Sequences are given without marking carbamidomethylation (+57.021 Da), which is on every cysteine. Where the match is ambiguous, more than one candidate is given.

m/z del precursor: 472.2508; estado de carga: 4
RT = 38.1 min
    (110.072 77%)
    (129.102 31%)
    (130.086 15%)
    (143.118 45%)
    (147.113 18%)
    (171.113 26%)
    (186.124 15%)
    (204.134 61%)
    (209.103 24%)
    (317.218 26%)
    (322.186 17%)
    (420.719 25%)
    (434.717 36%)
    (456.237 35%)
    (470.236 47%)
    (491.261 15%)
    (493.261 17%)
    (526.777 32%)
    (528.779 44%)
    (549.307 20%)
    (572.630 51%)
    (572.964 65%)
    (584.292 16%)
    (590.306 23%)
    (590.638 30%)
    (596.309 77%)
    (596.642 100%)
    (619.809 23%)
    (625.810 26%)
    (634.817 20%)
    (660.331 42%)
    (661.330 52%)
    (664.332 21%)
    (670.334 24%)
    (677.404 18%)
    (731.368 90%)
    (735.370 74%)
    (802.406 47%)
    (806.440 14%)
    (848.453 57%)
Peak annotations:
- y17 3+ 13C, 596.642
- imm. H, 110.072
- y17 3+, 596.309
- y7, 735.370
- y16 3+ 13C, 572.964
- y2, 204.134
- y8, 848.453
- y16 3+, 572.630
- a2, 143.118
- y10 2+, 528.779
- y1-H2O, 129.102
- b2, 171.113
- y3, 317.218
- int AH, 209.103
- y6, 664.332
- y5, 549.307
- y1, 147.113
- int AHL, 322.186
- y9 2+, 493.261
- y1-NH3, 130.086
- y2-H2O, 186.124
Putative peptide: VATSRISDAHLADTMIGK
Match probability: 99%
Close rivals: none found
PTMs: none; Precursor mass error: +0.7 ppm; Cleavages seen: 11 of 17; Protein: Spindlin-1 (SPIN1, Q9Y657); Measured neutral mass: 1884.974 Da; Order not shown by the fragments: T3-D8, T14-M15

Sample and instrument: Taxonomy: Homo sapiens. Proteins were proteolysed with trypsin. Frag. method: HCD.